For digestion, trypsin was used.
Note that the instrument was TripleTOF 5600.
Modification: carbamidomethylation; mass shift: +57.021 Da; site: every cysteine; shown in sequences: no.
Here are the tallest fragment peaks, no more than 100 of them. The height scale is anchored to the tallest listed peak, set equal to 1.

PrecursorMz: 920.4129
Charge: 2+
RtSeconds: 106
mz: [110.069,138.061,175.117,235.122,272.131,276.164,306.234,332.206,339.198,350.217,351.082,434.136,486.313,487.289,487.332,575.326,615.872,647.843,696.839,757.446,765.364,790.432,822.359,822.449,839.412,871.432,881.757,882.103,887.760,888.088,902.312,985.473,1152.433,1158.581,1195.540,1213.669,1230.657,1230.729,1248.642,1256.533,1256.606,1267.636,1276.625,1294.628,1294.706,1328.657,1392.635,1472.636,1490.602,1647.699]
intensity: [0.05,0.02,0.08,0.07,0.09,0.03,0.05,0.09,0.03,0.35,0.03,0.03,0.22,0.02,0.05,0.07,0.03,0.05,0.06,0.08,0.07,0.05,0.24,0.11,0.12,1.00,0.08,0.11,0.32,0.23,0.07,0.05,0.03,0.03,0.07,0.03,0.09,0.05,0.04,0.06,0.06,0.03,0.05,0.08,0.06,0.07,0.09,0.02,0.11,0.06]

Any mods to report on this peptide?
Yes, this peptide has phosphorylation on S7, oxidation on M10 and phosphorylation on S11.

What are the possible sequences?
VLHPQLS[Phospho]GQM[Oxidation]S[Phospho]PLTR - 95%

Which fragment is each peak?
110.07 (immonium H) | 175.12 (y1) | 276.16 (y2) | 332.21 (b3-H2O) | 339.20 (PQL internal) | 350.22 (b3) | 575.33 (b5) | 871.43 (parent-H3PO4++) | 1256.53 (b11-H3PO4) | 1392.64 (y12-H3PO4) | 1490.60 (y12) | 1647.70 (b14-H2O)

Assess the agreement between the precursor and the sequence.
Calculated m/z: 920.4148; error: -2.1 ppm.